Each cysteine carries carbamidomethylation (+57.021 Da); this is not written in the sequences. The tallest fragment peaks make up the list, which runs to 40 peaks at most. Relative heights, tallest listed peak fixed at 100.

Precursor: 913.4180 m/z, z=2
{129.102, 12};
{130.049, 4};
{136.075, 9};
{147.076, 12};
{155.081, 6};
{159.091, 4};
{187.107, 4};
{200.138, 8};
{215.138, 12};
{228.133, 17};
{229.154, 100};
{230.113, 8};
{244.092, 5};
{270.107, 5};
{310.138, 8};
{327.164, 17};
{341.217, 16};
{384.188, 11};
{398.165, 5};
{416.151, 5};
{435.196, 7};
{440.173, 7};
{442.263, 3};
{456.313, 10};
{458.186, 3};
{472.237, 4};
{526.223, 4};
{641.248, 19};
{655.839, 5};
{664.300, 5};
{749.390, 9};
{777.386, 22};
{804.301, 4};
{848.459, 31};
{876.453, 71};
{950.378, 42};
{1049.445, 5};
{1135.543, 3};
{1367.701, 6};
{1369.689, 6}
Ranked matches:
  RYDGATIVPGDQGADYQ	probable
PTMs: none | Formula: C78H116N22O29 | Calculated mass: 1824.8279 Da | Error: -3.5 ppm | Bond coverage: 6 of 16 | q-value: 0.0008 | Protein: Coactosin-like protein (Cotl1, Q9CQI6) | Position in protein: 30-46 | Taxon: Mus musculus | Measured neutral mass: 1824.821 Da
Peak labels: {"130.049": "y(1)-NH3", "136.075": "Y immonium", "147.076": "y(1)", "230.113": "internal-GAT", "244.092": "internal-DGA", "270.107": "internal-PGD", "310.138": "y(2)", "398.165": "internal-PGDQ", "435.196": "b(3)", "526.223": "internal-PGDQGA", "664.300": "b(6)", "749.390": "a(7)", "777.386": "b(7)", "848.459": "a(8)", "876.453": "b(8)", "950.378": "y(9)", "1049.445": "y(10)"}

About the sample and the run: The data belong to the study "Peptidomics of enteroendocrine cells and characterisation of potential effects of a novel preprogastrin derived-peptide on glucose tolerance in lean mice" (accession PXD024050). The analysed material came from Mus musculus. Take into account that no protease digestion was applied to these peptides. MS instrument: Q Exactive.